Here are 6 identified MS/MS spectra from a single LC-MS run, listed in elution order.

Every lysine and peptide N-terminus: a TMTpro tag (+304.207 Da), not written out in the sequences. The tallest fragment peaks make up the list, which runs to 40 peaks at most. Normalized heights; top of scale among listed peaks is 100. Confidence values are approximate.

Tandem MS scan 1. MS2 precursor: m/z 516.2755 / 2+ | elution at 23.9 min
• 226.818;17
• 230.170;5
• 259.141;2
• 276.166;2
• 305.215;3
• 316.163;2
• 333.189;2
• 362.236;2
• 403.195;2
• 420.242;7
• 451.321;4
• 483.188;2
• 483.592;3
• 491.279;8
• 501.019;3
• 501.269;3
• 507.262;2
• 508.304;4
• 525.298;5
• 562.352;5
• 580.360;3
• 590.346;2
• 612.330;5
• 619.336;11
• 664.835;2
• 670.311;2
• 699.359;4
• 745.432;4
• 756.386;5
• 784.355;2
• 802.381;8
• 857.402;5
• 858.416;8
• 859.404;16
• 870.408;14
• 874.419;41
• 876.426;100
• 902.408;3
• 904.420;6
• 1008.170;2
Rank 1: GYSSGTR 0.90
Chemical formula: C37[13C]7H71N11[15N]2O15
Backbone bonds with an ion: 5 of 6
Protein's organism: Bdellovibrio bacteriovorus
Matched peaks: 259.141 y2-NH3 | 276.166 y2 | 305.215 tag ion | 316.163 y3-NH3 | 333.189 y3 | 362.236 b1 | 403.195 y4-NH3 | 507.262 y5 | 525.298 b2 | 612.330 b3 | 670.311 y6 | 699.359 b4 | 756.386 b5

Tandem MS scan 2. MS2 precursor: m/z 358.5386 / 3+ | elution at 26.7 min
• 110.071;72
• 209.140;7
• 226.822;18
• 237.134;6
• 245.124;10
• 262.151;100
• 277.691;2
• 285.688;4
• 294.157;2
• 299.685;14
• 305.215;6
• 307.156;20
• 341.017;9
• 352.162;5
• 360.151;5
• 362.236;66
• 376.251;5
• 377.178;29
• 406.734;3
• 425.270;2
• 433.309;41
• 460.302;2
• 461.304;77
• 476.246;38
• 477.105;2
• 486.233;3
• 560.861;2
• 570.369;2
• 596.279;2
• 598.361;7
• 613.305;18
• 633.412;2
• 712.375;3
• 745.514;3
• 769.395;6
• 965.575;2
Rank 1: GVHVDSR 0.98
Chemical formula: C39[13C]7H77N13[15N]2O14
Backbone bonds with an ion: 5 of 6
Protein's organism: Bdellovibrio bacteriovorus
Matched peaks: 110.071 Imm-H | 209.140 VH-CO internal | 237.134 VH internal | 245.124 y2-NH3 | 262.151 y2 | 299.685 b3++ | 305.215 tag ion | 307.156 y5++ | 352.162 HVD internal | 360.151 y3-NH3 | 362.236 b1 | 377.178 y3 | 406.734 b5++ | 433.309 a2 | 461.304 b2 | 476.246 y4 | 570.369 a3 | 596.279 y5-NH3 | 598.361 b3 | 613.305 y5 | 712.375 y6

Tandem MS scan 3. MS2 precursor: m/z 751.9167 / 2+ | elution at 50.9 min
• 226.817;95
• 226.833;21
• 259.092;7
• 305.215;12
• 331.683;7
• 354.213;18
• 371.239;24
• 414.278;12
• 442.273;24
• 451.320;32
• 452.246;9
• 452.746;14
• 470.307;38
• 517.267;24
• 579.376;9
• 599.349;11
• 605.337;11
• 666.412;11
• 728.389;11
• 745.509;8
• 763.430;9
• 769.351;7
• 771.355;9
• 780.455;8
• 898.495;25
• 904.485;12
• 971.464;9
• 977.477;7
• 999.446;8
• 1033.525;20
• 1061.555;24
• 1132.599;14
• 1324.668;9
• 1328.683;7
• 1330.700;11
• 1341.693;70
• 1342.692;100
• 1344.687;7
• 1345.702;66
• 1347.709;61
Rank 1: HYGIEEVPVR 0.99
Chemical formula: C62[13C]7H108N16[15N]2O19
Backbone bonds with an ion: 6 of 9
Protein's organism: Bdellovibrio bacteriovorus
Matched peaks: 305.215 tag ion | 354.213 y3-NH3 | 371.239 y3 | 414.278 a1 | 442.273 b1 | 452.746 b5++ | 470.307 y4 | 517.267 b6++ | 599.349 y5 | 605.337 b2 | 728.389 y6 | 898.495 y8 | 904.485 b5 | 1033.525 b6 | 1061.555 y9 | 1132.599 b7
Looks chimeric with: M[+15.9949]MGETEEETLNSQK (3+, m/z 751.04): 451.320 y1 | 579.376 y2 | 666.412 y3 | 769.351 b4 | 780.455 y4 | 999.446 b6

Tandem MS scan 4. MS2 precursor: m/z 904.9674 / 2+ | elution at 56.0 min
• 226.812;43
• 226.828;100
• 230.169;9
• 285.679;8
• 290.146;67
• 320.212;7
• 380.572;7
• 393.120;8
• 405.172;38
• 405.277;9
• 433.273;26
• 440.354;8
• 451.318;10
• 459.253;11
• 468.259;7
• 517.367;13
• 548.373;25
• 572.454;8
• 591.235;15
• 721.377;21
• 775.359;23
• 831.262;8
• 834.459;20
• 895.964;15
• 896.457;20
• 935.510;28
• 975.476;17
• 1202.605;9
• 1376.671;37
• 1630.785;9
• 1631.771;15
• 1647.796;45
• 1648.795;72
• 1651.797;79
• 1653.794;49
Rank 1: QSSNITVALADDDR 0.99
Chemical formula: C68[13C]7H126N20[15N]2O29
Backbone bonds with an ion: 9 of 13
Protein's organism: Bdellovibrio bacteriovorus
Matched peaks: 290.146 y2 | 405.172 y3 | 405.277 a1 | 433.273 b1 | 591.235 y5 | 721.377 b4 | 775.359 y7 | 834.459 b5 | 895.964 precursor-H2O++ | 896.457 precursor-NH3++ | 935.510 b6 | 975.476 y9 | 1202.605 y11 | 1376.671 y13

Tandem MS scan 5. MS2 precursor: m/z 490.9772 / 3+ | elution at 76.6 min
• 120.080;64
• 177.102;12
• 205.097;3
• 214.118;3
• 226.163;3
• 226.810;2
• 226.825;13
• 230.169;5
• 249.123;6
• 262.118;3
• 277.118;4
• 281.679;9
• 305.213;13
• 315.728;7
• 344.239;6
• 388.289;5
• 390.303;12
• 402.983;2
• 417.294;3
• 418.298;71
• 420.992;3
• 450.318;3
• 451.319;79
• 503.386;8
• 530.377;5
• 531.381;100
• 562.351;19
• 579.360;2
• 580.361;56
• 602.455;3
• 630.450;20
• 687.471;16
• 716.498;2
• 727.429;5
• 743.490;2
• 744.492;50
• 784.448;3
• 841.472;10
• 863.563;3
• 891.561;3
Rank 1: LIVGGFEK 0.99
Chemical formula: C57[13C]14H117N11[15N]4O17
Backbone bonds with an ion: 7 of 7
Protein's organism: Bdellovibrio bacteriovorus
Matched peaks: 120.080 Imm-F | 177.102 GF-CO internal | 205.097 GF internal | 214.118 VGG internal | 226.163 y1++ | 249.123 FE-CO internal | 262.118 GGF internal | 277.118 FE internal | 281.679 y2-H2O++ | 305.213 tag ion | 390.303 a1 | 418.298 b1 | 451.319 y1 | 503.386 a2 | 531.381 b2 | 562.351 y2-H2O | 580.361 y2 | 602.455 a3 | 630.450 b3 | 687.471 b4 | 716.498 a5 | 727.429 y3 | 744.492 b5 | 784.448 y4 | 841.472 y5 | 863.563 a6 | 891.561 b6

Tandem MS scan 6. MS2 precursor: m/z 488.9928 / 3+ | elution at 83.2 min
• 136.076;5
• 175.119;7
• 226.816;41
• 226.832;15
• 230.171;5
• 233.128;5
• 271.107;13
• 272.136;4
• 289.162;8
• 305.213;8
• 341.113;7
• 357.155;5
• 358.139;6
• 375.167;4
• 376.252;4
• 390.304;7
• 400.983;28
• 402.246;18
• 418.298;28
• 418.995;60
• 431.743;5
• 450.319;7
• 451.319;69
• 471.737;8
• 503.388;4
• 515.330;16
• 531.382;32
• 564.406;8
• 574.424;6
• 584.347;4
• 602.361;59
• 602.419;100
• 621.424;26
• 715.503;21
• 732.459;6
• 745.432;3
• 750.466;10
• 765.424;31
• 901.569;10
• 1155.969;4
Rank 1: LLAIEGIK 0.99
Chemical formula: C56[13C]14H123N11[15N]4O17
Backbone bonds with an ion: 7 of 7
Matched peaks: 305.213 tag ion | 390.304 a1 | 418.298 b1 | 451.319 y1 | 503.388 a2 | 515.330 y7-H2O++ | 531.382 b2 | 564.406 y2 | 574.424 a3 | 602.419 b3 | 621.424 y3 | 715.503 b4 | 732.459 y4-H2O | 750.466 y4 | 901.569 b6

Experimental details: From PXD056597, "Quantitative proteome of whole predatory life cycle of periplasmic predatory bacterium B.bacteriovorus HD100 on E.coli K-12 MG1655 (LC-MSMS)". Sample organism: Bdellovibrio bacteriovorus HD100. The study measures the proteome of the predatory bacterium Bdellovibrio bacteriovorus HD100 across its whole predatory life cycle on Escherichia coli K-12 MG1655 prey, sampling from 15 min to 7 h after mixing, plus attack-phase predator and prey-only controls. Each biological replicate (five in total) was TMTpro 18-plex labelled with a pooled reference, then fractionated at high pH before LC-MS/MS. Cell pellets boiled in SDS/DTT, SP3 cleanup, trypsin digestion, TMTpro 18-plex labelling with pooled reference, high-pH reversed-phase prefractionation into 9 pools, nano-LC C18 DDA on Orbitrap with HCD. Recorded for this sample: strain: HD100 and K-12 MG1655; material: cell pellet; genotype: wild type; medium: Ca/HEPES buffer. Peptides were generated by digestion with trypsin. Which instrument? Orbitrap Fusion Lumos.